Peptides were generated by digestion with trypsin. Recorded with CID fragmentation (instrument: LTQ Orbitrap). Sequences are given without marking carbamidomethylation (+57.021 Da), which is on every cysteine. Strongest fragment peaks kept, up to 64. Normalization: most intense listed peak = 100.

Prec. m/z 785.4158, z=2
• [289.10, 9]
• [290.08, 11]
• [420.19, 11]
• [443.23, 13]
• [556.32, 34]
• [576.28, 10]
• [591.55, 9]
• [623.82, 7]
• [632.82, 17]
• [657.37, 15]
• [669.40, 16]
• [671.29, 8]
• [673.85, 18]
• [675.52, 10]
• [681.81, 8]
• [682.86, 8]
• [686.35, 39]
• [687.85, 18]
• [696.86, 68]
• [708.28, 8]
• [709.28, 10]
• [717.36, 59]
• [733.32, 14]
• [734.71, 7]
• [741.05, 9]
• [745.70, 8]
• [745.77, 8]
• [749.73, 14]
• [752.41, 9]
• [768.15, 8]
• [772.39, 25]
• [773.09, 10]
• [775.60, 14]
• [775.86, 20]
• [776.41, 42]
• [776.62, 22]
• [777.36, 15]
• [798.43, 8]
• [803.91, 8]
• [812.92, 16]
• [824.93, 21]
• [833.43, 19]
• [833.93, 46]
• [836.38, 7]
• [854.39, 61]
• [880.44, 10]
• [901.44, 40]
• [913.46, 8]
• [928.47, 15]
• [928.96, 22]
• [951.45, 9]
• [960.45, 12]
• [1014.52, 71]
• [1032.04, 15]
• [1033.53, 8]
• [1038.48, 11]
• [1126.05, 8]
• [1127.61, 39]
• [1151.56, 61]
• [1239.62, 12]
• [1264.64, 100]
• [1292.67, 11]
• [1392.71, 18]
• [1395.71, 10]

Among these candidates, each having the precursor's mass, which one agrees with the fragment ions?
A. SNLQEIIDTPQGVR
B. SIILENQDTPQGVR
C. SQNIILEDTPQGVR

Final answer: C, SQNIILEDTPQGVR.

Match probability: 99%
Identified fragments: {"b4": 443.23, "b5": 556.32, "y6": 657.37, "b6": 669.40, "y7": 772.39, "precursor-18(2+)": 776.41, "b7": 798.43, "y8": 901.44, "b8": 913.46, "b9": 1014.52, "y10": 1127.61, "b11": 1239.62, "b13": 1395.71}